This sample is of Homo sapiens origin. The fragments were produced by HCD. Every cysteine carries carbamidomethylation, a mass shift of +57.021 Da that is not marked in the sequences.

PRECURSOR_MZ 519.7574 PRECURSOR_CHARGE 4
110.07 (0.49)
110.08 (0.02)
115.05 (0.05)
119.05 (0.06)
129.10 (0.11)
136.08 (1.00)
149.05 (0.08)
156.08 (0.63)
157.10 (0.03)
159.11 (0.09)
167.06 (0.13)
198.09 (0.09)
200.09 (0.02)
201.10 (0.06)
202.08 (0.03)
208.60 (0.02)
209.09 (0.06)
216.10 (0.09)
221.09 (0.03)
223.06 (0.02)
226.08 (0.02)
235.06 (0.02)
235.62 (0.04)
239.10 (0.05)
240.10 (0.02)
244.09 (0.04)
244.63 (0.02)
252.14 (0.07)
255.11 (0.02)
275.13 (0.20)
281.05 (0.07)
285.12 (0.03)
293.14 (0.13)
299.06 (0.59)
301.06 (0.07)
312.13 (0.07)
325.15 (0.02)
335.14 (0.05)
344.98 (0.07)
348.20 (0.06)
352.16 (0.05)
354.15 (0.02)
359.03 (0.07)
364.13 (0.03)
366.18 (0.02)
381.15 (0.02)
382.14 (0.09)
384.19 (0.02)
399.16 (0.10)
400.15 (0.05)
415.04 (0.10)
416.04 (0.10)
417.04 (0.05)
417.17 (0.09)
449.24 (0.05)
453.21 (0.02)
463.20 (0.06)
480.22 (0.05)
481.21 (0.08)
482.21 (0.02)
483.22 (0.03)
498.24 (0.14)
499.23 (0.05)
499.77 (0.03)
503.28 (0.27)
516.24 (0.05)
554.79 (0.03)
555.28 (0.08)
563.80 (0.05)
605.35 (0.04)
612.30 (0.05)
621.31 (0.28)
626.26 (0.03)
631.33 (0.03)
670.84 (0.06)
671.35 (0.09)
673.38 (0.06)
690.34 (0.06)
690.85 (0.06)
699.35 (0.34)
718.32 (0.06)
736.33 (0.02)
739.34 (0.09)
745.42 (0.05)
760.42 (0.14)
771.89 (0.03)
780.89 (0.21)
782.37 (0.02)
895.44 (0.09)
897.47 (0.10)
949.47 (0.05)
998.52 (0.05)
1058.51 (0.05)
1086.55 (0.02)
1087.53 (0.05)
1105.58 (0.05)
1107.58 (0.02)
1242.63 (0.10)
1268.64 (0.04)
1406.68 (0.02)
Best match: GGSQSVYGVDQTHSGLPLHH (prob. 0.99)
Chemical formula: C89H134N28O30
Calculated monoisotopic mass: 2074.9821 Da
Precursor mass error: +8.9 ppm
Bond coverage: 16 of 19
Source protein: CASP8 and FADD-like apoptosis regulator (CFLAR, O15519)
Location: 316-335
Protein's organism: Homo sapiens
Measured neutral mass: 2075.000 Da
Assignments: 136.08 [y3³⁺] | 156.08 [y1] | 110.07 [Imm-H] | 699.35 [y13²⁺] | 621.31 [y11²⁺] | 503.28 [y4] | 780.89 [y14²⁺] | 275.13 [y2-H2O] | 498.24 [b6-H2O] | 760.42 [y7] | 293.14 [y2] | 129.10 [internal GV-CO] | 399.16 [b5-H2O] | 897.47 [y8] | 198.09 [internal SQ-H2O] | 216.10 [internal SQ] | 417.17 [b5] | 671.35 [y12²⁺ isotope] | 555.28 [y10-NH3²⁺] | 252.14 [y4²⁺] | 312.13 [b4-H2O] | 670.84 [y12²⁺] | 718.32 [b8-H2O] | 690.85 [y13-NH3²⁺] | 348.20 [internal PLH] | 673.38 [y6] | 690.34 [y13-H2O²⁺] | 449.24 [y8²⁺] | 998.52 [y9] | 115.05 [b2] | 612.30 [y11-H2O²⁺] | 400.15 [b5-NH3] | 563.80 [y10²⁺] | 516.24 [b6] | 244.09 [internal DQ] | 221.09 [internal YG] | 202.08 [b3] | 771.89 [y14-H2O²⁺] | 157.10 [internal GV] | 499.77 [y9²⁺] | 554.79 [y10-H2O²⁺] | 736.33 [b8]